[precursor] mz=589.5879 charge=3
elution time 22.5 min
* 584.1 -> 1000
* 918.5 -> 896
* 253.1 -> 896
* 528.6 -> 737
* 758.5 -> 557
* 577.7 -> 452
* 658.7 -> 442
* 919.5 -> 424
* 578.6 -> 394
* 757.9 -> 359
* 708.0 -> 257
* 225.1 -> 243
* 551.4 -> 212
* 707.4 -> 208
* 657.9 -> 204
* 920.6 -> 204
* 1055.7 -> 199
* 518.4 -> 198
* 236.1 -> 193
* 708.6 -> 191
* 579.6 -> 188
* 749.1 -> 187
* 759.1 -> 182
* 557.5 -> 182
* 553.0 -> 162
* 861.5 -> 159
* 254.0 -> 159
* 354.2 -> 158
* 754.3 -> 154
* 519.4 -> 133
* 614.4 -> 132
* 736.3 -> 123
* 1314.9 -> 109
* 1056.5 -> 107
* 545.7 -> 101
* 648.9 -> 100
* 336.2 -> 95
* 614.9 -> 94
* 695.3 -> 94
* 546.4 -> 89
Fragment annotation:
518.4,y4
861.5,y7
918.5,y8
1055.7,y9
528.6,y9++
614.4,y11++
1314.9,y12
657.9,y12++
707.4,y13++
757.9,y14++
253.1,b2
354.2,b3
648.9,y12-H2O++
749.1,y14-H2O++
336.2,b3-H2O
225.1,a2
919.5,y8 iso1
1056.5,y9 iso1
Proposed sequence: DHTVSATHGDMD(-18.01)QNTR (about even); alternatively DHTVSATHGD(-18.01)MDQNTR (less likely)
Observed mass: 1765.742 Da

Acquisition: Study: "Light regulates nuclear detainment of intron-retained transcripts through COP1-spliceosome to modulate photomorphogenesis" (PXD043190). This sample is of Arabidopsis thaliana origin. Sample details: genotype: DCS4 overexpression (Flag tag); treatment: immunoprecipitation bait DCS4 (Flag tag). Proteolytic enzyme: trypsin. Acquisition: HCD on Orbitrap Fusion. The fragment scans are low resolution (about ±0.5 m/z).